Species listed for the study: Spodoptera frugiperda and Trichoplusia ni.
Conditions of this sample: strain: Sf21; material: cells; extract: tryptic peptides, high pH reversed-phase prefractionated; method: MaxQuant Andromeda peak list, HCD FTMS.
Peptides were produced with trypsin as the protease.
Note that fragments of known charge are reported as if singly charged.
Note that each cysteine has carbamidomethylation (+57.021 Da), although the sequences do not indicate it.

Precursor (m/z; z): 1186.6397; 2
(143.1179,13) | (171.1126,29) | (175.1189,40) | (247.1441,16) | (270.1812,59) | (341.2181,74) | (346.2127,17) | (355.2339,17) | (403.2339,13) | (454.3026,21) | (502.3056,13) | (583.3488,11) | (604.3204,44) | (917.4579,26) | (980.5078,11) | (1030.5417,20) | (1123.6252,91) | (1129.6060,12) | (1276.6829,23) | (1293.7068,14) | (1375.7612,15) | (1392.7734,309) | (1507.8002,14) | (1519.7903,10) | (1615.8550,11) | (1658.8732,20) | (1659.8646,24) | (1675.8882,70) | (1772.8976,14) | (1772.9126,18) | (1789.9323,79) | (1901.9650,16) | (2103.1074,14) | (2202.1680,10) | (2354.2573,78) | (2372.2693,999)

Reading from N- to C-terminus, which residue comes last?
It is arginine (R).

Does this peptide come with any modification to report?
Modifications to report: none.

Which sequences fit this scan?
* AVVAIENPADVFVISSRPFGQR | 99%

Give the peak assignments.
143.1179 a2
171.1126 b2
175.1189 y1
247.1441 int. VF
270.1812 b3
341.2181 b4
346.2127 int. VFV
454.3026 b5
583.3488 b6
604.3204 y5
917.4579 y8-NH3
980.5078 b10
1030.5417 y9-NH3
1129.6060 y10-NH3
1276.6829 y11-NH3
1293.7068 y11
1392.7734 y12
1507.8002 y13
1658.8732 y15-NH3
1659.8646 y15-NH3 isotope
1675.8882 y15
1772.9126 y16-NH3
1789.9323 y16
1901.9650 y17-NH3
2103.1074 y19
2202.1680 y20
2372.2693 prec

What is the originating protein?
Small ribosomal subunit protein uS2 (LOC126912518, A0A2H1WG78, Spodoptera frugiperda), residues 64 to 85 (shared; other genes: 1).

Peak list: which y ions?
y1, y5, y11, y12, y13, y15, y16, y19 and y20.

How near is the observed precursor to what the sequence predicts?
With a calculated m/z of 1186.6397, the error comes to 0.0 ppm.